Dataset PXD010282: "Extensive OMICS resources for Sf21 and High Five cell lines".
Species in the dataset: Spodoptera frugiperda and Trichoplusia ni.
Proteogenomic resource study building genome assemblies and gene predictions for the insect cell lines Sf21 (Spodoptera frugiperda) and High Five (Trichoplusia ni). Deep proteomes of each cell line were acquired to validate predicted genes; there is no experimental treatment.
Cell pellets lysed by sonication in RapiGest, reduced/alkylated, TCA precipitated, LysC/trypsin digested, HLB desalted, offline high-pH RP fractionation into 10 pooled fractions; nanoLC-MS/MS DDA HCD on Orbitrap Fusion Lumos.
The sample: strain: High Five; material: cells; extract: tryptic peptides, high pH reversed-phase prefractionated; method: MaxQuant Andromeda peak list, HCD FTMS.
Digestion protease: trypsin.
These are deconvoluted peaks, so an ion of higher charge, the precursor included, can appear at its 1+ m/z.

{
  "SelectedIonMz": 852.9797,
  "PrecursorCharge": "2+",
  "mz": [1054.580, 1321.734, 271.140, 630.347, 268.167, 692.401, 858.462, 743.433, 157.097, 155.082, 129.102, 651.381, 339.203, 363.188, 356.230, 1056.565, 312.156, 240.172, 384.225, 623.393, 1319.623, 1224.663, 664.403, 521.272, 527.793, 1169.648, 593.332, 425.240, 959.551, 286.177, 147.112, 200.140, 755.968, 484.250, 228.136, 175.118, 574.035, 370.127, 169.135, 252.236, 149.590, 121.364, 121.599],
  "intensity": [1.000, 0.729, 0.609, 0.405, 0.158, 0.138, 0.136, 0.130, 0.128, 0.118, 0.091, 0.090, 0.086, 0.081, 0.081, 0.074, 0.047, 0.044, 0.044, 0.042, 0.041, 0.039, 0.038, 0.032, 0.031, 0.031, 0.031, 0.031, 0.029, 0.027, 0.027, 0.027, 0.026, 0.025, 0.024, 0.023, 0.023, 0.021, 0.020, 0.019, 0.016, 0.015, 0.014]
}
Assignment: GVNLPGLPVDLPAVSEK
Chance of being right: 0.50
Also possible: GVNLPGIPVDLPAVSEK - 0.50
I/L variants: identical fragment masses.
Precursor neutral mass: 1703.945 Da
Peak annotations (first sequence): [(1054.580, "y(10)"), (1321.734, "y(13)"), (271.140, "b(3)"), (630.347, "y(6)"), (268.167, "internal LPG"), (858.462, "y(8)"), (743.433, "y(7)"), (157.097, "b(2)"), (155.082, "internal PG"), (129.102, "a(2)"), (651.381, "b(7)"), (363.188, "y(3)"), (356.230, "a(4)"), (312.156, "internal PVD"), (384.225, "b(4)"), (623.393, "a(7)"), (521.272, "b(6)-17"), (527.793, "y(10)(2+)"), (593.332, "internal PVDLPA"), (425.240, "internal LPVD"), (147.112, "y(1)"), (200.140, "internal NL-28"), (228.136, "internal NL")]